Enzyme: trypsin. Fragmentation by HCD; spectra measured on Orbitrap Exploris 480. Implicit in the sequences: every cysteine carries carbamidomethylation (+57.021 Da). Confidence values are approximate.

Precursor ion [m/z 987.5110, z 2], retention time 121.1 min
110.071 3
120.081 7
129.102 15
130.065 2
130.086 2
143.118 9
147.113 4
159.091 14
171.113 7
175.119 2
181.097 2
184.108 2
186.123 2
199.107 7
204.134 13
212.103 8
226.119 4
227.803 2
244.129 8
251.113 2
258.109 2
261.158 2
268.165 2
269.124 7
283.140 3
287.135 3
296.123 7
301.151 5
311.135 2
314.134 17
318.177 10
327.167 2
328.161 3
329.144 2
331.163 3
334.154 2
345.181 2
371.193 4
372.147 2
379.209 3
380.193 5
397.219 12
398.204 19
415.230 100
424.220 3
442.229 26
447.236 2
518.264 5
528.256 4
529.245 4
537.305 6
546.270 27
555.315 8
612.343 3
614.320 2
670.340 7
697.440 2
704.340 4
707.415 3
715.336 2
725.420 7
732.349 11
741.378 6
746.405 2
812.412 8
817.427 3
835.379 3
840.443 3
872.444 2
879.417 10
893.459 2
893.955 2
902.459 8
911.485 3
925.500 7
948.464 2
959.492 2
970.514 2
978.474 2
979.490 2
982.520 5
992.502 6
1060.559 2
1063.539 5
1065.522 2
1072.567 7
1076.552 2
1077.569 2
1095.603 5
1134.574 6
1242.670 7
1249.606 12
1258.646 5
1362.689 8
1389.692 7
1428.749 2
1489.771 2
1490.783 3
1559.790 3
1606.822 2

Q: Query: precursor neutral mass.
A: The value is 1973.007 Da, the product of (m/z − 1.00728) and 2.

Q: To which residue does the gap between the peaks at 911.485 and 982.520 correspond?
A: The spacing comes out at 71.035. That corresponds to alanine (A), residue mass 71.037.

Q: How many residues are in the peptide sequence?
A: A total of 18 residues.

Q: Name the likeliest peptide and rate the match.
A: {"GLPTDKIDAALFWMPNGK": "99%"}

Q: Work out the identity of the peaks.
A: 120.081 is immonium F; 129.102 is y1-18; 130.086 is y1-17; 143.118 is a2; 147.113 is y1; 159.091 is immonium W; 171.113 is b2; 181.097 is internal PT-18; 184.108 is internal PN-28; 186.123 is y2-18; 199.107 is internal PT; 204.134 is y2; 212.103 is internal PN; 244.129 is internal DK; 258.109 is internal DAA; 261.158 is internal LF; 268.165 is b3; 269.124 is internal PNG; 296.123 is internal PTD-18; 301.151 is y3-17; 314.134 is internal PTD; 318.177 is y3; 334.154 is internal FW; 371.193 is internal IDAA; 397.219 is y4-18; 398.204 is y4-17; 415.230 is y4; 442.229 is internal PTDK; 447.236 is b9-18^2+; 529.245 is y5-17; 546.270 is y5; 555.315 is internal PTDKI; 670.340 is internal PTDKID; 725.420 is b7; 732.349 is y6; 840.443 is b8; 879.417 is y7; 902.459 is y16^2+; 911.485 is b9; 982.520 is b10; 992.502 is y8; 1063.539 is y9; 1095.603 is b11; 1134.574 is y10; 1242.670 is b12; 1249.606 is y11; 1362.689 is y12; 1428.749 is b13; 1490.783 is y13; 1559.790 is b14

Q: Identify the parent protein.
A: Matrix metalloproteinase-14 (Mmp14, P53690), residues 409 to 426.

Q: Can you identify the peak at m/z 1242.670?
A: m/z 1242.670 represents b12, namely the first 12 residues (GLPTDKIDAALF), charge 1+.

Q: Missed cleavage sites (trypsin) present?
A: After K6; 1 in total.